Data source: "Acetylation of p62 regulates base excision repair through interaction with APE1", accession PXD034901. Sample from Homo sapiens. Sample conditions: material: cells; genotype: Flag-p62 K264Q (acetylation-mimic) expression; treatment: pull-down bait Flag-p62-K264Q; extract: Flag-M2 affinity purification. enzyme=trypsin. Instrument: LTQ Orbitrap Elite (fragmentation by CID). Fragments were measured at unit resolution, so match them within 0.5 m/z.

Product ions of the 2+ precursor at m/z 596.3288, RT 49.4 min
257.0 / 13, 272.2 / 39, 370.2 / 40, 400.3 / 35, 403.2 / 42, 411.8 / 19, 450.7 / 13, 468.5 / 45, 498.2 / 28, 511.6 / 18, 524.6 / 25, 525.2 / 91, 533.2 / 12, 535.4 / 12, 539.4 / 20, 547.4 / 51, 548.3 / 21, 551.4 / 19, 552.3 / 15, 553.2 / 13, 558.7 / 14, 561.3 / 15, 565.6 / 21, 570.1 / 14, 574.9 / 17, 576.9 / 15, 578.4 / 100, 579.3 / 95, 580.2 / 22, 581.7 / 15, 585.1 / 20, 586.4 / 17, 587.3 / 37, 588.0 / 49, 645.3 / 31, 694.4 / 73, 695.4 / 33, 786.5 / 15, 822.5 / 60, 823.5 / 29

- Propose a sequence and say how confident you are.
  {"(fo)-DLLQFFKPR": "85%", "other": "15%"}

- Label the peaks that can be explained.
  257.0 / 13 b_2, 272.2 / 39 y_2, 370.2 / 40 b_3, 400.3 / 35 y_3, 403.2 / 42 unassigned, 411.8 / 19 y_6(2+), 450.7 / 13 unassigned, 468.5 / 45 y_7(2+), 498.2 / 28 b_4, 511.6 / 18 unassigned, 524.6 / 25 unassigned, 525.2 / 91 y_8(2+), 533.2 / 12 unassigned, 535.4 / 12 unassigned, 539.4 / 20 unassigned, 547.4 / 51 y_4, 548.3 / 21 y_4 isotope, 551.4 / 19 unassigned, 552.3 / 15 unassigned, 553.2 / 13 unassigned, 558.7 / 14 unassigned, 561.3 / 15 unassigned, 565.6 / 21 unassigned, 570.1 / 14 unassigned, 574.9 / 17 unassigned, 576.9 / 15 unassigned, 578.4 / 100 unassigned, 579.3 / 95 unassigned, 580.2 / 22 unassigned, 581.7 / 15 unassigned, 585.1 / 20 unassigned, 586.4 / 17 unassigned, 587.3 / 37 precursor-H2O(2+), 588.0 / 49 unassigned, 645.3 / 31 b_5, 694.4 / 73 y_5, 695.4 / 33 y_5 isotope, 786.5 / 15 unassigned, 822.5 / 60 y_6, 823.5 / 29 y_6 isotope